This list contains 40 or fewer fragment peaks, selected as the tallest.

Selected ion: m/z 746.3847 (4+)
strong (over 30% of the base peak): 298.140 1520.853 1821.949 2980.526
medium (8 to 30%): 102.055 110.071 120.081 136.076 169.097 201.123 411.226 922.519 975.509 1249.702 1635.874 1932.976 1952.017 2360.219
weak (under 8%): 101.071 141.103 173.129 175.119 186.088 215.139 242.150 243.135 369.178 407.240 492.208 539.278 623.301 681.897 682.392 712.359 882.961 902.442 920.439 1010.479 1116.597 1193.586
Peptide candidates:
1) ISTSYAPAEIQGEDGTIVIDTIHRPE[+14.0157]R (confidence 20%)
2) ISTSYAPAEIQGEDGTIVIDTIHR[+14.0157]PER (confidence 15%)
3) anything else (confidence 65%)
Measured neutral mass: 2981.510 Da
Annotation, taking the likeliest candidate:
175.119	y(1)
922.519	y(7)
1249.702	y(10)
681.897	y(11)++
1520.853	y(13)
1635.874	y(14)
882.961	y(15)++
1821.949	y(16)
975.509	y(17)++
2360.219	y(21)
201.123	b(2)
623.301	b(6)
920.439	b(9)
1932.976	y(17)-NH3
173.129	a(2)
141.103	internal AP-CO
169.097	internal AP
186.088	internal QG
215.139	internal TI
242.150	internal IQ
243.135	internal EI
298.140	internal PAE
369.178	internal APAE
411.226	internal PAEI
101.071	immonium Q
102.055	immonium E
110.071	immonium H
136.076	immonium Y

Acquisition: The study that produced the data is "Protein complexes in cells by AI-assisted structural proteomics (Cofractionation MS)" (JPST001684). Species sampled: Bacillus subtilis subsp. subtilis str. 168. Sample conditions: strain: 168. The digestion used trypsin. Spectra were acquired on Q Exactive.